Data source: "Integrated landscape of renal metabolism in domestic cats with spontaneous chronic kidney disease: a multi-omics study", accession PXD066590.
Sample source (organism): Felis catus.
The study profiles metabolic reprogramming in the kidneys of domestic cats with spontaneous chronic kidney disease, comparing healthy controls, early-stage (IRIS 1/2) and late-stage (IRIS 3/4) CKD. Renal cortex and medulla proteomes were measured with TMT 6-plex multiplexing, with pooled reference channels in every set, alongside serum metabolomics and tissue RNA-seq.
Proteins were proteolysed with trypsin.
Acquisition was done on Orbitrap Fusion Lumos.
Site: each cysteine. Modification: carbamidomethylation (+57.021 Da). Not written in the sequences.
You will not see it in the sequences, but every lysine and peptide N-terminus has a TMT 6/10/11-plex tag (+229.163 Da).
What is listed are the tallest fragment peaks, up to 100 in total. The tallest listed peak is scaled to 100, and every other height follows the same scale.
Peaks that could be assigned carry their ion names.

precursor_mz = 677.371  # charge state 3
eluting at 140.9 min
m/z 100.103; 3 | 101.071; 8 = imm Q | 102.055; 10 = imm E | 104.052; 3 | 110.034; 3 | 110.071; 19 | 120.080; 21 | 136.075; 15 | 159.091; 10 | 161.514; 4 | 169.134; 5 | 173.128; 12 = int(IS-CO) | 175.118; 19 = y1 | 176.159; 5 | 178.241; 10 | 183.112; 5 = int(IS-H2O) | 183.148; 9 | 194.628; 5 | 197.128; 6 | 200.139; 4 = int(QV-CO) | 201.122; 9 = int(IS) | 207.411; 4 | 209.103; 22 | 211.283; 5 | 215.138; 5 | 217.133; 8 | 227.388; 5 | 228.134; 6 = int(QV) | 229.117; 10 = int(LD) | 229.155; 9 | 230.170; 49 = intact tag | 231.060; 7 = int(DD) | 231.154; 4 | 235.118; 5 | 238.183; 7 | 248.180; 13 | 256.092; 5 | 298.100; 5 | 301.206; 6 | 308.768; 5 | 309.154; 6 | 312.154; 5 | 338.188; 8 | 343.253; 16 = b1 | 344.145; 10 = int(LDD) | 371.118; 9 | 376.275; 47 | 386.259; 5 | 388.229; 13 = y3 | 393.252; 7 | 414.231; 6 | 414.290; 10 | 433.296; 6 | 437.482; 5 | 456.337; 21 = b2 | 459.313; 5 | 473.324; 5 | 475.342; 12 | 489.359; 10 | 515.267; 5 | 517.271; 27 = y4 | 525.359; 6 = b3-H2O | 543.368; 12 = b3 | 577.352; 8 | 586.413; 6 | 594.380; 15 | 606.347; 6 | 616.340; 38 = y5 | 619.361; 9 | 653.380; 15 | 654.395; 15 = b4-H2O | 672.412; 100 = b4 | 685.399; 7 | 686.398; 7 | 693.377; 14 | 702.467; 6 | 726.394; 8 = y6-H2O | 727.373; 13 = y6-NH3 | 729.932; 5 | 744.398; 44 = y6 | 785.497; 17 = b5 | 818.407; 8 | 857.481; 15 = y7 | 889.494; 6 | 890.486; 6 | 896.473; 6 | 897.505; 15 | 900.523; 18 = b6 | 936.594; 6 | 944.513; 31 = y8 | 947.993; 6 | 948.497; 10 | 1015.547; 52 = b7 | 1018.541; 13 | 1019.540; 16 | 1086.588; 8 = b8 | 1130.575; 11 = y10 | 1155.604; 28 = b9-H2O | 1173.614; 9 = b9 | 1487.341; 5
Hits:
  LISELDDASLQVENVR - 99%
PTMs: only the fixed ones
Theoretical neutral mass: 2029.0894 Da
Intensity explained: 53%
Bond coverage: 14 of 15
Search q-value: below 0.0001
Protein: Utrophin (UTRN, A0ABI7X2K6)
Residues: 1696-1711
Organism: Felis catus
Precursor neutral mass: 2029.091 Da